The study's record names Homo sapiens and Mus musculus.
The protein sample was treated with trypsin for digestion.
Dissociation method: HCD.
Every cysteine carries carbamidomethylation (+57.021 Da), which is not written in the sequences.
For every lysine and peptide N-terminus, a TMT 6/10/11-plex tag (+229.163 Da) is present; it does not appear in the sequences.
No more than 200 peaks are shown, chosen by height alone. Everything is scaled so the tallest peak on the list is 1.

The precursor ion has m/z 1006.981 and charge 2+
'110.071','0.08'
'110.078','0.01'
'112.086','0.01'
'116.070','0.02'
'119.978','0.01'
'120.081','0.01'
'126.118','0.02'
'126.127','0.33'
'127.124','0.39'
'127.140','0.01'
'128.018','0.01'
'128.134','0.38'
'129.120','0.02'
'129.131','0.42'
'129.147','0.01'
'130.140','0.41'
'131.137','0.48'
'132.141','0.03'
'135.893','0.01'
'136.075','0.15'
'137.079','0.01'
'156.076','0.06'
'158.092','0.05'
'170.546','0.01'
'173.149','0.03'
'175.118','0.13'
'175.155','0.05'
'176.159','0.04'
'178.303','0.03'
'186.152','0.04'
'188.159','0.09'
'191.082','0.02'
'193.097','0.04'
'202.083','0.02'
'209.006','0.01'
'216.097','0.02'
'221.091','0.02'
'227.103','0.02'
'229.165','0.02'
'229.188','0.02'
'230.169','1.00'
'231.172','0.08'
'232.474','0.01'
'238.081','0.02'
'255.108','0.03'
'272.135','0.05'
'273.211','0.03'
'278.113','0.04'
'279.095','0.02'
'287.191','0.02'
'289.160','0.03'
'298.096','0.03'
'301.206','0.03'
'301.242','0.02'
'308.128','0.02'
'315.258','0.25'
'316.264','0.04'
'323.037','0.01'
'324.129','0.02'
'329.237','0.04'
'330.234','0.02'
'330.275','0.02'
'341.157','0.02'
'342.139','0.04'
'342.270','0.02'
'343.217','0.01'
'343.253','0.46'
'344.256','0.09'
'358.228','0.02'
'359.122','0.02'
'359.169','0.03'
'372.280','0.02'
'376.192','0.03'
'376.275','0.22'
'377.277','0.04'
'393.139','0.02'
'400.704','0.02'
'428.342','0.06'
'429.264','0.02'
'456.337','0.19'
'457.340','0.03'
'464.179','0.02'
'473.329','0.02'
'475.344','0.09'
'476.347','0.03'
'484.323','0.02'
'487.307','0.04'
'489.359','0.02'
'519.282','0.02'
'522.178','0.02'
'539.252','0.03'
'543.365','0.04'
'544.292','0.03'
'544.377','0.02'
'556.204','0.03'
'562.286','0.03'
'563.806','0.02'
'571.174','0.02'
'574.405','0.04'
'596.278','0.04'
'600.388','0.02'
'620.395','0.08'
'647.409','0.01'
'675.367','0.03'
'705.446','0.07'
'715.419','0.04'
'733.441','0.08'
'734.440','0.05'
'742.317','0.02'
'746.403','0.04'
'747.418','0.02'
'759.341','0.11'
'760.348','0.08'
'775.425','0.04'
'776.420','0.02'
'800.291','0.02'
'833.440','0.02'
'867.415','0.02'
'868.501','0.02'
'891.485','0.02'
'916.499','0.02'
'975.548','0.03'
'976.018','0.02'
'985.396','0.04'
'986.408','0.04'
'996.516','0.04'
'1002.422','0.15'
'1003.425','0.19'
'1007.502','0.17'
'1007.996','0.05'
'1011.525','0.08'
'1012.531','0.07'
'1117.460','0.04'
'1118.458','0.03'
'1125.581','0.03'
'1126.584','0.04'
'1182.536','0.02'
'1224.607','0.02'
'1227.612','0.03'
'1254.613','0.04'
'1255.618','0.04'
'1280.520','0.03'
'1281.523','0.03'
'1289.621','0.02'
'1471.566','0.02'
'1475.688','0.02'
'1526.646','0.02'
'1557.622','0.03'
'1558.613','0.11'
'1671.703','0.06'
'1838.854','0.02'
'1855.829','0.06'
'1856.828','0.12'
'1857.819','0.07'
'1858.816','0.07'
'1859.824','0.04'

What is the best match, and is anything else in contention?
{"LISW(+3.99)YDNEYGYSNR": "90%"}

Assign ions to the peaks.
imm R-NH3 112.086, reporter ion 126.118, reporter ion 126.127, reporter ion 127.124, reporter ion 127.140, reporter ion 128.134, reporter ion 129.131, reporter ion 130.140, reporter ion 131.137, reporter ion isotope 132.141, imm Y 136.075, imm Y isotope 137.079, y1-NH3 158.092, y1 175.118, cleaved tag 230.169, cleaved tag isotope 231.172, y2-NH3 272.135, y2 289.160, a1 315.258, a1 isotope 316.264, b1 343.253, b1 isotope 344.256, y3-NH3 359.169, y3 376.192, int. YDN 393.139, a2 428.342, b2 456.337, b2 isotope 457.340, int. NEYG 464.179, int. YDNE 522.178, y4 539.252, b3 543.365, int. SW(+3.99)YD 556.204, y5 596.278, a4 705.446, b4 733.441, b4 isotope 734.440, y6-NH3 742.317, y6 759.341, y6 isotope 760.348, y8-NH3 985.396, y8 1002.422, y8 isotope 1003.425, b6 1011.525, b6 isotope 1012.531, y9 1117.460, y9 isotope 1118.458, b7 1125.581, b8 1254.613, b8 isotope 1255.618, y10 1280.520, y10 isotope 1281.523, y12 1557.622, b13 1838.854

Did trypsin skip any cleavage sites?
None.

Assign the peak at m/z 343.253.
Peak m/z 343.253 -> b1: the first residue (L), charge 1+.

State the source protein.
Glyceraldehyde-3-phosphate dehydrogenase (Gapdh, P16858, Mus musculus), residues 308 to 321 (other genes whose proteins hold it: 3).